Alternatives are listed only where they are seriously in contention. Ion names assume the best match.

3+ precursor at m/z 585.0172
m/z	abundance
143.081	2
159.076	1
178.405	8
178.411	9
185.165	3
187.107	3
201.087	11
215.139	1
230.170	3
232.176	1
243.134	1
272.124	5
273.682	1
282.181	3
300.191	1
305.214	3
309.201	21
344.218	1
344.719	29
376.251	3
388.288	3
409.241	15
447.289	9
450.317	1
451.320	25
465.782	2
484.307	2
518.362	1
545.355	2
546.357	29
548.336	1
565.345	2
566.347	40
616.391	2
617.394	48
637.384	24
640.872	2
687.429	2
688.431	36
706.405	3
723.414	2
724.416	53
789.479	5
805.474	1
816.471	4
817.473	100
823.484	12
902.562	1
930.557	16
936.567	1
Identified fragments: {"451.320": "y(1)", "566.347": "y(2)", "637.384": "y(3)", "724.416": "y(4)", "823.484": "y(5)", "936.567": "y(6)", "376.251": "b(1)", "447.289": "b(2)", "546.357": "b(3)", "617.394": "b(4)", "688.431": "b(5)", "817.473": "b(6)", "930.557": "b(7)", "548.336": "y(2)-H2O", "706.405": "y(4)-H2O", "805.474": "y(5)-H2O", "518.362": "a(3)", "789.479": "a(6)", "902.562": "a(7)", "143.081": "int(AA)", "159.076": "int(SA)", "187.107": "int(VS)", "201.087": "int(AE)", "215.139": "int(EL-CO)", "243.134": "int(EL)", "272.124": "int(AAE)", "282.181": "int(LVS-H2O)", "300.191": "int(LVS)", "305.214": "tag ion"}
Proposed sequence: (+304.21)-AAVAAELVSADK(+304.21) [0.99]
Modifications: a TMTpro tag on the N-terminus and a TMTpro tag on K12
Monoisotopic mass: 1752.0278 Da
Mass error: +1.1 ppm
Explained intensity: 79%
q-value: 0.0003
From protein: Nuclear autoantigenic sperm protein (NASP, P49321)
Species: Homo sapiens
Precursor neutral mass: 1752.030 Da
Termini: one end was not made by the enzyme
Stretches of unproven order: none

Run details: Taxon: Homo sapiens. Sample conditions: strain: HCT116; material: cell lysate; extract: soluble fraction after 48-58 °C heat gradient; multiplexed treatments: water control, O-acetyl-ADP-ribose, ADP-ribose, nicotinamide, NAD, AMP (1 mM each). Proteins were cut into peptides with trypsin. Run on Orbitrap Fusion Lumos, fragmented with HCD.